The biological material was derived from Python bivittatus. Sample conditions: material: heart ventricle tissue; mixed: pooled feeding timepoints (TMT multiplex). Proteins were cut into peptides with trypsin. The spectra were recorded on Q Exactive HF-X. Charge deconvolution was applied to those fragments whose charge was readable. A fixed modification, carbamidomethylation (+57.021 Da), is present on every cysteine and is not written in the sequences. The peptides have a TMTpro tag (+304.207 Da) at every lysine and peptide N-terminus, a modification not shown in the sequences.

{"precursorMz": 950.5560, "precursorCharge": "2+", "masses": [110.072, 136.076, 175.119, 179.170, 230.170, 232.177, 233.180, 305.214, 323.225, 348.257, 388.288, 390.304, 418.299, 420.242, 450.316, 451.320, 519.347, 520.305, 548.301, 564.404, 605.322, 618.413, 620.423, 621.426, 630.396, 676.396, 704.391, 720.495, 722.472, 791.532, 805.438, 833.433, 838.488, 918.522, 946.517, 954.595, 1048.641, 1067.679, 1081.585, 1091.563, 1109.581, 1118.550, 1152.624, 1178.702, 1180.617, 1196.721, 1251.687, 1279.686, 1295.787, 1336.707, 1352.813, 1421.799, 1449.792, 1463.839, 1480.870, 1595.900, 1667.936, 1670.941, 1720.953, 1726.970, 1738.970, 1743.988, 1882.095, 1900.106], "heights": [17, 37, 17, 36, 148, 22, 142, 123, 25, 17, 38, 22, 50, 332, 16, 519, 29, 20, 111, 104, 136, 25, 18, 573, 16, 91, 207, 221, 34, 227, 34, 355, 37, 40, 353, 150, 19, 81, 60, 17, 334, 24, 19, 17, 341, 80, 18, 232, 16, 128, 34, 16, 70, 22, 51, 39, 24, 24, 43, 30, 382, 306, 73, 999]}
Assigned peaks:
y1+: 451.320
y2+: 564.404
y3+: 621.426
y4+: 720.495
y5+: 791.532
y6+: 954.595
y7+: 1067.679
y8+: 1196.721
y9+: 1295.787
y10+: 1352.813
y11+: 1480.870
b1+: 420.242
b2+: 548.301
b3+: 605.322
b4+: 704.391
b5+: 833.433
b6+: 946.517
b7+: 1109.581
b8+: 1180.617
b9+: 1279.686
b10+: 1336.707
b11+: 1449.792
y8-H2O+: 1178.702
y11-NH3+: 1463.839
b7-H2O+: 1091.563
a2+: 520.305
a4+: 676.396
a5+: 805.438
a6+: 918.522
a7+: 1081.585
a8+: 1152.624
a9+: 1251.687
a11+: 1421.799
prec+: 1900.106
imm(Y): 136.076
tag ion: 305.214
Candidate peptides: {"DQGVELYAVGIK": 0.99}
Formula: C74[13C]14H144N16[15N]4O25 | Calculated monoisotopic mass: 1899.0963 Da | Intensity explained: 79% | From protein: Collagen alpha-1(XII) chain (COL12A1, A0A9F2NBY7) | Position in protein: 1325-1336 | Protein's organism: Python bivittatus | Order taken from the database: none